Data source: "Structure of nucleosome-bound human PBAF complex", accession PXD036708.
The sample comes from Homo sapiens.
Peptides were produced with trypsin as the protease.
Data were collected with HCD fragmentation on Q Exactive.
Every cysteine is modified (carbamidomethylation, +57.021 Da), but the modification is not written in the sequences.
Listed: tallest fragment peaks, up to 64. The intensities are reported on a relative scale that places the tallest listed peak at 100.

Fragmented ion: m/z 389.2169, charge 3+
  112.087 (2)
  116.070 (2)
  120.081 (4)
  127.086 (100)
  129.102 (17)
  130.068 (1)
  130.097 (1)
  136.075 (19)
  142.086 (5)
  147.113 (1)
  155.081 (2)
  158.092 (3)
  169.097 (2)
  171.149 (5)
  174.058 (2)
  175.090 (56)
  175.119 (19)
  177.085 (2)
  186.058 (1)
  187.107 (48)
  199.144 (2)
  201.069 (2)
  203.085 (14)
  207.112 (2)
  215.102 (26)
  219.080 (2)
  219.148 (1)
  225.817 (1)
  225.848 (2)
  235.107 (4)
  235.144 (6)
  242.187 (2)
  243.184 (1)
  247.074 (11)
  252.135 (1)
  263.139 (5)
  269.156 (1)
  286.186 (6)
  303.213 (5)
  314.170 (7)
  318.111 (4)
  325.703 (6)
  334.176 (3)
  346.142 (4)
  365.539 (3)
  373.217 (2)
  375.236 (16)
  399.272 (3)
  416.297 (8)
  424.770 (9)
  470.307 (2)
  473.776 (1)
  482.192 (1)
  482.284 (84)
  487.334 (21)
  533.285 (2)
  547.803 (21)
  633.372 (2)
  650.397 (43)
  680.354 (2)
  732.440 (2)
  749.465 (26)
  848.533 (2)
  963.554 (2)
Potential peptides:
1) AMDVVYALKR	high, 99%
PTMs: none
Error: -3.1 ppm
Cleavages seen: 9 of 9
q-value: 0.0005
Protein: Histone H4 (H4C1, P62805)
Taxon: Homo sapiens
Neutral mass: 1164.629 Da
Fragment matches: Imm-R-17 at 112.087, Imm-Y at 136.075, y1-17 at 158.092, int. VV-28 at 171.149, a2 at 175.090, y1 at 175.119, int. DV-28 at 187.107, int. VV at 199.144, b2 at 203.085, int. YA-28 at 207.112, int. DV at 215.102, int. MD-28 at 219.080, int. YA at 235.107, int. VY-28 at 235.144, int. LK at 242.187, int. MD at 247.074, int. VY at 263.139, y2-17 at 286.186, y2 at 303.213, int. DVV at 314.170, b3 at 318.111, y5(2+) at 325.703, int. VYA at 334.176, int. MDV at 346.142, y9(3+) at 365.539, y6(2+) at 375.236, y3-17 at 399.272, y3 at 416.297, y7(2+) at 424.770, y4-17 at 470.307, y8(2+) at 482.284, y4 at 487.334, y9(2+) at 547.803, y5-17 at 633.372, y5 at 650.397, y6-17 at 732.440, y6 at 749.465, y7 at 848.533, y8 at 963.554